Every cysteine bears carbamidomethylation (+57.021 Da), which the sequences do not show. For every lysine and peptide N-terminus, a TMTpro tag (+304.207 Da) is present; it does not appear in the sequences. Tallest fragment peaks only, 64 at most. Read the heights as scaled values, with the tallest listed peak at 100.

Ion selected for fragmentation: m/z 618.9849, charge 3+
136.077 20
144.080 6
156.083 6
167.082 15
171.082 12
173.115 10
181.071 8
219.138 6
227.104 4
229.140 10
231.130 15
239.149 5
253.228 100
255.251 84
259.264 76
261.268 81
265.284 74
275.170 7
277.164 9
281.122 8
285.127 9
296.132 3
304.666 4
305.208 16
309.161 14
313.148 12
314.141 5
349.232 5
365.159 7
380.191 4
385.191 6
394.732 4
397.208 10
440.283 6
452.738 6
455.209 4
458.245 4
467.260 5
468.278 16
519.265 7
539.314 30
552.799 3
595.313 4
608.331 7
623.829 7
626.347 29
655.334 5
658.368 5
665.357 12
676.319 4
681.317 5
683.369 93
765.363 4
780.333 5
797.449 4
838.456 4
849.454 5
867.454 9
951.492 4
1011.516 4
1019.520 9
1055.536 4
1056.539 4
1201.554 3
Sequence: YASGPSTSLGGPESAVA (prob. 90%)
PTMs: only the fixed ones; Monoisotopic mass: 1853.9332 Da; Matched intensity: 25%; Bond coverage: 6 of 16; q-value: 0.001
Peak identities:
mz,ion
683.369,b4
539.314,b2
626.347,b3
136.077,immonium Y
468.278,b1
665.357,b4-H2O
313.148,int. ASGP
867.454,b6
608.331,b3-H2O
440.283,a1
1056.539,b8 M+1
1055.536,b8

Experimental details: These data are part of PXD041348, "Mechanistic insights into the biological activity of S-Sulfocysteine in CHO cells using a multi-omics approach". organism=Cricetulus griseus. Recorded for this sample: run type: fraction series; strain: CHO-K1 GS; material: cells; extract: tryptic peptides, high pH reversed-phase fraction; fraction: fraction 2. Protein digestion was performed with trypsin. Instrument used: timsTOF Pro.